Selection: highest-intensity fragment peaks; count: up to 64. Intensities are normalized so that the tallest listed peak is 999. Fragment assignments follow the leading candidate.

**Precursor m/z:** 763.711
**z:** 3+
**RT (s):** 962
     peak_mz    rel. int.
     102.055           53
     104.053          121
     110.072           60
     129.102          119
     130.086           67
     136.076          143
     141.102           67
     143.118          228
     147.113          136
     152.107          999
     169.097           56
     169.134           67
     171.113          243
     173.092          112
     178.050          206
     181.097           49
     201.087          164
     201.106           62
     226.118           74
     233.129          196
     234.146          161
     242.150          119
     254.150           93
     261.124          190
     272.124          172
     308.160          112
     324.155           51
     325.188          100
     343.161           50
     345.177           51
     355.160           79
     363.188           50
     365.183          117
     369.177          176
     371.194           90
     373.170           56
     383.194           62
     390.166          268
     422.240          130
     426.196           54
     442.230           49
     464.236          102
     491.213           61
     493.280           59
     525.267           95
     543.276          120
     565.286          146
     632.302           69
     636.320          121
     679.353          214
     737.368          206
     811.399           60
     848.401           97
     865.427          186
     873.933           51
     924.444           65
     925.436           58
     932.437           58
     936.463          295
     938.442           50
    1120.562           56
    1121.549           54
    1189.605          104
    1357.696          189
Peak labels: 147.11 -> y1 +K, 234.15 -> y2 +S, 363.19 -> y3 +E, 464.24 -> y4 +T, 565.29 -> y5 +T, 636.32 -> y6 +A, 737.37 -> y7 +T, 865.43 -> y8 +Q, 936.46 -> y9 +A, 1189.61 -> y11 +GK(cr), 1357.70 -> y13 +PA, 679.35 -> y13 2+, 873.93 -> y16 2+ +PYE, 171.11 -> b2 +AV, 242.15 -> b3 +A, 371.19 -> b4 +E, 442.23 -> b5 +A, 543.28 -> b6 +T, 932.44 -> b9 +PYE, 129.10 -> y1-H2O, 130.09 -> y1-NH3, 345.18 -> y3-H2O, 173.09 -> y3-H2O 2+, 848.40 -> y8-NH3, 525.27 -> b6-H2O, 143.12 -> a2, 141.10 -> int(PA-CO), 169.10 -> int(PA), 201.09 -> int(AE), 226.12 -> int(PAG), 233.13 -> int(PY-CO), 254.15 -> int(GK(cr)), 261.12 -> int(PY), 272.12 -> int(AEA), 325.19 -> int(AGK(cr)), 355.16 -> int(EPAG), 373.17 -> int(AEAT), 390.17 -> int(PYE), 422.24 -> int(PAGK(cr)), 491.21 -> int(TPYE), 493.28 -> int(PAGK(cr)A), 102.06 -> imm E, 136.08 -> imm Y
Best hit: AVAEATPYEPAGK(cr)AQTATTESK
Probability correct: 0.99
PTMs: crotonylation on K13
Molecular formula: C99H157N25O37
Monoisotopic mass: 2288.1172 Da
Explained intensity: 67%
Bond coverage: 16 of 21
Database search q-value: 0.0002
Protein match: PTS system fructose-specific EIIB'BC component (fruA, P20966)
Protein's organism: Escherichia coli
Measured neutral mass: 2288.111 Da

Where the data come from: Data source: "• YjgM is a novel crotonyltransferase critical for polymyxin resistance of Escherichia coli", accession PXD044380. In terms of species, the sample is from Escherichia coli. Experimental condition: material: whole-cell protein; genotype: wild type; extract: crotonyl-lysine peptide enrichment. The peptides come from proteins digested with trypsin. Instrument: Q Exactive (fragmentation by HCD).